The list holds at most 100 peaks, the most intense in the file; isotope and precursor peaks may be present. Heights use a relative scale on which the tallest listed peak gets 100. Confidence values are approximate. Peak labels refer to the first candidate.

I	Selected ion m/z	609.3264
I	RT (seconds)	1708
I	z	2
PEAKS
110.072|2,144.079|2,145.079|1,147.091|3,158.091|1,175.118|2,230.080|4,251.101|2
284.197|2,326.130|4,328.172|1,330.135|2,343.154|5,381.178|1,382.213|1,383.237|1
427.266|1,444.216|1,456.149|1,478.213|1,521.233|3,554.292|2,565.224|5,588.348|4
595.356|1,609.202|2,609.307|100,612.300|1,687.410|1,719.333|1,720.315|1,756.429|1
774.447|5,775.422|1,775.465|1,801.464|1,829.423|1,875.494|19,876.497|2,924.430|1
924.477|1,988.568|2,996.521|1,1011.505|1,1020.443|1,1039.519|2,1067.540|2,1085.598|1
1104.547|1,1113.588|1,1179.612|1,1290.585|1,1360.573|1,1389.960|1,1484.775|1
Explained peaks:
m/z 175.118: y1+
m/z 588.348: y6+
m/z 687.410: y7+
m/z 774.447: y8+
m/z 875.494: y9+
m/z 988.568: y10+
m/z 230.080: b2+
m/z 444.216: b4+
m/z 158.091: y1-NH3+
m/z 427.266: y4-NH3+
m/z 756.429: y8-H2O+
m/z 1085.598: y11-H2O+
m/z 326.130: b3-NH3+
m/z 612.300: b6-H2O+
m/z 876.497: y9+ iso1
Interpretation: NDLTSVGSVLGR
Confidence: 99%
PTMs: none
Intensity explained: 24%
Backbone bonds with an ion: 6 of 11
Source protein: Thylakoid lumenal 16.5 kDa protein, chloroplastic (LOC101504734, A0A1S2YQU7)
Position in protein: 136-147
Taxon: Cicer arietinum
Order not shown by the fragments: N1-D2, G7-G11

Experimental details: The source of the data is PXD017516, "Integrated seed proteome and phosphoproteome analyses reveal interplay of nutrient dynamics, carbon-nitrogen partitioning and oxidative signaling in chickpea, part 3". The analysed material came from Cicer arietinum. Phenol extraction with methanolic ammonium acetate precipitation, TFE-based in-solution trypsin digestion, TiO2 phosphopeptide enrichment; LC-MS/MS on TripleTOF 6600. Enzyme used for proteolysis: trypsin. Data acquired on TripleTOF 6600.